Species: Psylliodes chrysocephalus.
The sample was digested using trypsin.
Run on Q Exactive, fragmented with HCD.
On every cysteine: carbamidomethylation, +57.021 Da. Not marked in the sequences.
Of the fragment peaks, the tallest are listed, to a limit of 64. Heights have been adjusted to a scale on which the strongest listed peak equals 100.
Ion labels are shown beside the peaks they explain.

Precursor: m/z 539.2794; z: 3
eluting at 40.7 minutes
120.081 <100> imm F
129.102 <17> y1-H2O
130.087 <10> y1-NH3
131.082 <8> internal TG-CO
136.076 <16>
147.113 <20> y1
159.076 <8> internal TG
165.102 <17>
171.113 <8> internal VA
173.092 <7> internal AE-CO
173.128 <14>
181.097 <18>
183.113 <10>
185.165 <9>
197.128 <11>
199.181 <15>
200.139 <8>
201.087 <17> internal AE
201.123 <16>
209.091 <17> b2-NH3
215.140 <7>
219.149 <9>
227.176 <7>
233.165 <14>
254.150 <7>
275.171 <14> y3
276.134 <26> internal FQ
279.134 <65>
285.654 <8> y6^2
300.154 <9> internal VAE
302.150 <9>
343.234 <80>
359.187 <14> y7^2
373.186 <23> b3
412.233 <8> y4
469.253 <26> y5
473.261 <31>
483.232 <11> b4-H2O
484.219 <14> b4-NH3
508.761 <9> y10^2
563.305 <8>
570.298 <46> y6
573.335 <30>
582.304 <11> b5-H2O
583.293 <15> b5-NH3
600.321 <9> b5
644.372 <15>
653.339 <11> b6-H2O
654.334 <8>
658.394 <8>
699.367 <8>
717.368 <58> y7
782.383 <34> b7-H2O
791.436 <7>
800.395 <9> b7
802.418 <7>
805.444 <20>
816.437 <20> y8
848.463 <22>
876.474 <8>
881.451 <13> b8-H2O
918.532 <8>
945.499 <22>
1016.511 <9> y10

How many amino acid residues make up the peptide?
The peptide is 15 residues long.

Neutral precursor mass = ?
It is 1614.816 Da, since (m/z − 1.00728) × 3 gives that value.

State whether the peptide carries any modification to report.
No.

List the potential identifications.
QPFQVAEVFTGHAGK
How sure: confident

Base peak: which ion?
m/z: 120.081 | Ion: imm F | Description: the immonium ion of phenylalanine

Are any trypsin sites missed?
Missed sites: 0.

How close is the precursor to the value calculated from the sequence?
Calc. m/z 539.2791, error +0.6 ppm.